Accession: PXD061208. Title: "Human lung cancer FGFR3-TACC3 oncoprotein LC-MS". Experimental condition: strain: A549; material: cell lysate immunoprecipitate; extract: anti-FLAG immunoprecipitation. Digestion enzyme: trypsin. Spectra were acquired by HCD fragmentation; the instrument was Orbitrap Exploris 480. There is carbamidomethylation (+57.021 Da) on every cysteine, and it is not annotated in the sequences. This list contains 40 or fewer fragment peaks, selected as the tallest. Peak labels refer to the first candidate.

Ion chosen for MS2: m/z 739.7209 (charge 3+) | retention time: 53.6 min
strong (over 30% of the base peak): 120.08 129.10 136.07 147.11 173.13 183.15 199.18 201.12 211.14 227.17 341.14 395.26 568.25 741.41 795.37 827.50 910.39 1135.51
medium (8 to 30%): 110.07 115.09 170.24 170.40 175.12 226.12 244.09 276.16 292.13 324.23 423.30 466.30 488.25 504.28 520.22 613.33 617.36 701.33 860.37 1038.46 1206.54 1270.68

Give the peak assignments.
y6 at 795.37; a2 at 199.18; y9 at 1135.51; immonium F at 120.08; y9++ at 568.25; y1-H2O at 129.10; y1 at 147.11; internal PL-CO at 183.15; internal PL at 211.14; internal LS at 201.12; b2 at 227.17; b8 at 827.50; internal LS-CO at 173.13; immonium Y at 136.07; y7 at 910.39; y5-NH3++ at 341.14; internal PLLA at 395.26; b6 at 617.36; internal PQ at 226.12; internal SGF at 292.13; internal PLL at 324.23; internal PLLAA at 466.30; y10 at 1206.54; internal PCYV at 520.22; y8 at 1038.46; y2 at 276.16; internal VPLL at 423.30; internal QD at 244.09

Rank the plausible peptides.
#1 LLSGFVPLLAAPQDPCYVEK (0.99)